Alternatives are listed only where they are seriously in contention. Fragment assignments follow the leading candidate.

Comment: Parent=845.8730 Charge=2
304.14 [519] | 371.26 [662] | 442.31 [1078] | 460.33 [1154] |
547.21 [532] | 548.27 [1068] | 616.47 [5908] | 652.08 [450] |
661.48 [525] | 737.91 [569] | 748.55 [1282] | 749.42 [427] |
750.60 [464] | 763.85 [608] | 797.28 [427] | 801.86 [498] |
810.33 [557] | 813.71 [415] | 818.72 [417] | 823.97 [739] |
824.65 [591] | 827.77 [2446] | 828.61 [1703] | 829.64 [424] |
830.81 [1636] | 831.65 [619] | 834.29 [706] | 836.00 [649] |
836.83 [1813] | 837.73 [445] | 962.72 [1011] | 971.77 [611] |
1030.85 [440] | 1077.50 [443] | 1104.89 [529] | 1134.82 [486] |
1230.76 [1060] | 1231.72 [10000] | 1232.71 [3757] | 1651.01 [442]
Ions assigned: {"y4": 548.27, "y5": 661.48, "y6": 748.55, "y8": 962.72, "y9": 1077.50, "y10": 1134.82, "y11": 1231.72, "y11²⁺": 616.47, "y12²⁺": 652.08, "y14²⁺": 737.91, "b5": 460.33, "b4-H2O": 371.26, "b5-H2O": 442.31, "b9-H2O": 824.65, "prec-H2O²⁺": 836.83, "y6 iso1": 749.42, "y11 iso1": 1232.71}
Suggested sequence: ESDGAPGDLTSLEN(deam)ER - good, 95%
Modifications: deamidation on N14
Chemical formula: C67H107N19O32
Matched intensity: 65%
Cleavages seen: 9 of 15
From protein: Sorbin and SH3 domain-containing protein 1 (SORBS1, Q9BX66)
Measured neutral mass: 1689.731 Da
Order not shown by the fragments: E1-S2, D3-G4, L9-T10, E13-R16

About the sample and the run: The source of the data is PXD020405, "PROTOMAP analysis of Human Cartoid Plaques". This one is from Homo sapiens. The sample: material: carotid atherosclerotic plaque tissue; clinical group: carotid atherosclerosis; method: SDS-PAGE in-gel tryptic digest, label-free LC-MS/MS; fraction: gel band 5. Digestion was done with trypsin. The experiment used CID for fragmentation. Fragment tolerance: 0.5 m/z.